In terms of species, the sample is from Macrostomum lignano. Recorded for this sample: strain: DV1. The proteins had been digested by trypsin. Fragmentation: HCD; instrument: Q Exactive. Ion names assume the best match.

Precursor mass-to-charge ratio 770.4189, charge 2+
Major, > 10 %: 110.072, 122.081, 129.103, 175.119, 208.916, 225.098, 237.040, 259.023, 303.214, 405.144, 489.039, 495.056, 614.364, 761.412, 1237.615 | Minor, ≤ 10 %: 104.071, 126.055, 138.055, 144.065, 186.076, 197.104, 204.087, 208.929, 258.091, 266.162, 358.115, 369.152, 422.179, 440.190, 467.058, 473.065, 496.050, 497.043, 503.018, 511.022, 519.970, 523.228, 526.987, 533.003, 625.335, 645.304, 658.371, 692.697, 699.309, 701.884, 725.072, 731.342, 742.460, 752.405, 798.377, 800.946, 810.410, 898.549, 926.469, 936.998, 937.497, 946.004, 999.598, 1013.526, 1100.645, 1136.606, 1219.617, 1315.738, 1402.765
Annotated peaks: 110.07: imm H; 175.12: y1; 197.10: a2; 225.10: b2; 303.21: y2; 369.15: b4; 422.18: b5-H2O; 440.19: b5; 523.23: b6-H2O; 614.36: y5; 658.37: y13++; 699.31: b8; 701.88: y14++; 742.46: y6; 761.41: p-H2O++; 798.38: b9; 898.55: y8; 926.47: b10; 999.60: y9; 1100.65: y10; 1219.62: b13-H2O; 1237.62: b13; 1315.74: y13; 1402.77: y14
Potential peptides:
* HSGSATTGVKPVDKR, probability 0.99
Modifications: none; Monoisotopic mass: 1538.8165 Da; Precursor error: +4.4 ppm; Share of listed intensity explained: 44%; Bonds covered: 11 of 14; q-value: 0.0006; Precursor neutral mass: 1538.823 Da; Stretches of unproven order: G3-S4, P11-D13